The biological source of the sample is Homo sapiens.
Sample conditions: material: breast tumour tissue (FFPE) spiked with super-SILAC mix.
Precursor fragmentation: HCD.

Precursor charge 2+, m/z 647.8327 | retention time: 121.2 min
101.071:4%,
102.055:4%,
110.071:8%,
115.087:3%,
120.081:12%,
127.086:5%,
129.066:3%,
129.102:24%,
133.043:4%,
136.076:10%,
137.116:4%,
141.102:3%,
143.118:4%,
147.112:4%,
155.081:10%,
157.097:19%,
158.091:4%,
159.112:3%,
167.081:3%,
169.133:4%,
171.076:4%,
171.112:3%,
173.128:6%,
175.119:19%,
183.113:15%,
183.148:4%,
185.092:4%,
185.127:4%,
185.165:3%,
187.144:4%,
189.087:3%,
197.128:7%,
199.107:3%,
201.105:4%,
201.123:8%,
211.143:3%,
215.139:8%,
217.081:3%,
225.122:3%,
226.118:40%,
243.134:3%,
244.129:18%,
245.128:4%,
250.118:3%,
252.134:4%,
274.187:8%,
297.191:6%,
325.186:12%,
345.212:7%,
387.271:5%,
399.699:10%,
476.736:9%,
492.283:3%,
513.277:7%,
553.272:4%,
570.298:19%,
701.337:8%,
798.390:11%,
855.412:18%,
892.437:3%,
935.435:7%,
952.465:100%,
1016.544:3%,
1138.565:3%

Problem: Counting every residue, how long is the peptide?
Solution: Its length is 13 residues.

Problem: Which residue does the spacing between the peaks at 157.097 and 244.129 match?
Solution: Difference 87.032, in line with serine (S) (residue mass 87.032).

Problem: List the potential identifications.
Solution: (+43.01)-ISVPGPMGPSGPR (0.99)

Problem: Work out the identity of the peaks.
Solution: internal PG-CO (127.086); a1 (129.102); internal PG (155.081); b1 (157.097); y1-NH3 (158.091); internal PS-H2O (167.081); internal VP-CO (169.133); y1 (175.119); internal PS (185.092); internal VP (197.128); b2-H2O (226.118); b2 (244.129); internal PGP (252.134); b3-H2O (325.186); y8^2+ (399.699); y10^2+ (476.736); y5 (513.277); y6-NH3 (553.272); y6 (570.298); y7 (701.337); y8 (798.390); y9 (855.412); y10-NH3 (935.435); y10 (952.465); y12 (1138.565)

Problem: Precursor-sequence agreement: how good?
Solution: Calculated m/z: 647.8323; error: +0.7 ppm.

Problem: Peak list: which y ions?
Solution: y1, y5, y6, y7, y8, y9, y10 and y12.